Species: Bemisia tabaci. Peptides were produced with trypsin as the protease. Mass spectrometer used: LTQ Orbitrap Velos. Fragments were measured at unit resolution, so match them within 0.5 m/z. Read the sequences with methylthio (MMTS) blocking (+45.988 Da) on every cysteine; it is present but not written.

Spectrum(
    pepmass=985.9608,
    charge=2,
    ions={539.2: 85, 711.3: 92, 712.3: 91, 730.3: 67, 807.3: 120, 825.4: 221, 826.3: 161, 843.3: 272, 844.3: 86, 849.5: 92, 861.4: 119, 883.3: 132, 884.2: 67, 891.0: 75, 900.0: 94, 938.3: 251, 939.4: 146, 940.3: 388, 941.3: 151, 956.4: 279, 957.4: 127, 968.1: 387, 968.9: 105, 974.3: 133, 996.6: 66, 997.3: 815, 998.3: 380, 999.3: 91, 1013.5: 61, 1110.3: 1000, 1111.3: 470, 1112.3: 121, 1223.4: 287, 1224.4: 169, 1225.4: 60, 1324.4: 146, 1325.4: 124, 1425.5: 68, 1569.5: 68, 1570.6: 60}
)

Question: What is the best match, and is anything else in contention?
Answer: {"ATTQGSTTIIGGGDTATCAAK": "99%"}

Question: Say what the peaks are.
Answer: y5 at 539.2, y7 at 711.3, b8-H2O at 730.3, b9-H2O at 843.3, y18++ at 849.5, b9 at 861.4, y9 at 883.3, y9 isotope at 884.2, y19-H2O++ at 891.0, y19++ at 900.0, y10 at 940.3, y10 isotope at 941.3, b10-H2O at 956.4, b10 at 974.3, y11 at 997.3, y11 isotope at 998.3, b11-H2O at 1013.5, y12 at 1110.3, y12 isotope at 1111.3, y13 at 1223.4, y13 isotope at 1224.4, y14 at 1324.4, y14 isotope at 1325.4, y15 at 1425.5, y17 at 1569.5, y17 isotope at 1570.6

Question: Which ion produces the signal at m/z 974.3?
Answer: The ion observed at m/z 974.3 is b10. It represents the first 10 residues (ATTQGSTTII), charge 1+.